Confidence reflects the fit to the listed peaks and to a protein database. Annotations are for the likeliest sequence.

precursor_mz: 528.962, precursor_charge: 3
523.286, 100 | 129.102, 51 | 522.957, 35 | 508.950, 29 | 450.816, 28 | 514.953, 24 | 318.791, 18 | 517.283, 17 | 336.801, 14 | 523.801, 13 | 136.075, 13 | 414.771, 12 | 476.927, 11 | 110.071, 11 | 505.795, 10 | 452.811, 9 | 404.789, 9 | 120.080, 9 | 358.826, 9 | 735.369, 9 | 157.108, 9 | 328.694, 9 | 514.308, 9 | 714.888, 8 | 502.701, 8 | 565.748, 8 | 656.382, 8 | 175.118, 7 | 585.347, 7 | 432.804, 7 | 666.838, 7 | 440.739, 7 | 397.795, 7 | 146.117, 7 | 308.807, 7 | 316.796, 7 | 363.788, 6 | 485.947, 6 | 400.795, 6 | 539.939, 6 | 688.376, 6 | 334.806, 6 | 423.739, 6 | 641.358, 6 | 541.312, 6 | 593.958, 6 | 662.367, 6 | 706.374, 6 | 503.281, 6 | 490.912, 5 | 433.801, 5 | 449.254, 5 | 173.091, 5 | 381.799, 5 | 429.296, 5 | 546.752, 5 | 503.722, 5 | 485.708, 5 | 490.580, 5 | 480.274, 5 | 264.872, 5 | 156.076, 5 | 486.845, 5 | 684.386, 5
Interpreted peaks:
- y1, 175.118
- y7++, 449.254
- y8++, 505.795
- y9++, 541.312
- y12+++, 485.947
- b6, 688.376
- b11++, 662.367
- y1-H2O, 157.108
- y7-NH3++, 440.739
- y11-NH3++, 684.386
- a2, 173.091
- prec-H2O+++, 522.957
- prec-NH3+++, 523.286
- imm(F), 120.080
Putative peptide: EAFRALPPRERSR
Probability: 90%
Molecular formula: C68H113N25O19
Theoretical neutral mass: 1583.8645 Da
Backbone bonds with an ion: 6 of 12
Protein match: Transforming growth factor-beta-induced protein ig-h3 (TGFBI, Q15582)
Protein positions: 545-557
Organism: Homo sapiens
Precursor neutral mass: 1583.864 Da
Order not shown by the fragments: A2-R4, P7-R11

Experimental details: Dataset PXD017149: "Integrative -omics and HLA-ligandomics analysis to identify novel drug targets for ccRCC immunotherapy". Taxon: Homo sapiens. Conditions of this sample: material: tumor tissue; clinical group: clear cell renal cell carcinoma; extract: HLA class II peptides (Tü39 and L243 immunoprecipitation). Was there a digestion step? No, the peptides were measured without protease treatment. Mass spectrometer LTQ Orbitrap, fragmentation HCD.